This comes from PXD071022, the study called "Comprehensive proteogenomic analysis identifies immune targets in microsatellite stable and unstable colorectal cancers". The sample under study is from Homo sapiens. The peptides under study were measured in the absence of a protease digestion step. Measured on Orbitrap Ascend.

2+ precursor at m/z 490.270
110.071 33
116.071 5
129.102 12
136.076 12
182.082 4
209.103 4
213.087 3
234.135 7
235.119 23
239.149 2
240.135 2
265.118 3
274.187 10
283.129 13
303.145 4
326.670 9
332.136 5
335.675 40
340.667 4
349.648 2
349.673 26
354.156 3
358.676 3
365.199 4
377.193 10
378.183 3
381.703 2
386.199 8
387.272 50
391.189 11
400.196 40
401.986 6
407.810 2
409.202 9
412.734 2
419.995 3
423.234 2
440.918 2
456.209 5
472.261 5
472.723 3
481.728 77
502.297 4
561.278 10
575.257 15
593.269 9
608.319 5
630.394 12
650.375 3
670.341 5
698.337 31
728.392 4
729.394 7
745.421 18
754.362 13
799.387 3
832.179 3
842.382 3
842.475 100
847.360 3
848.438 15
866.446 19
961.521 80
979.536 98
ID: HPDKDVRL
Probability correct: 99%
Mods: none | Share of listed intensity explained: 42% | Cleavages seen: 6 of 7 | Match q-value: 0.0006 | From protein: Sister chromatid cohesion protein PDS5 homolog B (PDS5B, Q9NTI5) | Residues: 71-78 | Protein's organism: Homo sapiens | Order taken from the database: V6-R7
Matched peaks:
110.071 33 immonium H
116.071 5 unknown
129.102 12 unknown
136.076 12 unknown
182.082 4 unknown
209.103 4 unknown
213.087 3 unknown
234.135 7 unknown
235.119 23 b2
239.149 2 unknown
240.135 2 unknown
265.118 3 unknown
274.187 10 unknown
283.129 13 unknown
303.145 4 unknown
326.670 9 unknown
332.136 5 b3-H2O
335.675 40 unknown
340.667 4 unknown
349.648 2 unknown
349.673 26 unknown
354.156 3 unknown
358.676 3 unknown
365.199 4 unknown
377.193 10 unknown
378.183 3 unknown
381.703 2 unknown
386.199 8 unknown
387.272 50 y3
391.189 11 unknown
400.196 40 unknown
401.986 6 unknown
407.810 2 unknown
409.202 9 unknown
412.734 2 y7-H2O++
419.995 3 unknown
423.234 2 unknown
440.918 2 unknown
456.209 5 int. PDKD
472.261 5 unknown
472.723 3 unknown
481.728 77 unknown
502.297 4 y4
561.278 10 unknown
575.257 15 b5-H2O
593.269 9 b5
608.319 5 unknown
630.394 12 y5
650.375 3 unknown
670.341 5 unknown
698.337 31 unknown
728.392 4 y6-NH3
729.394 7 unknown
745.421 18 y6
754.362 13 unknown
799.387 3 unknown
832.179 3 unknown
842.382 3 unknown
842.475 100 y7
847.360 3 unknown
848.438 15 b7
866.446 19 unknown
961.521 80 unknown
979.536 98 precursor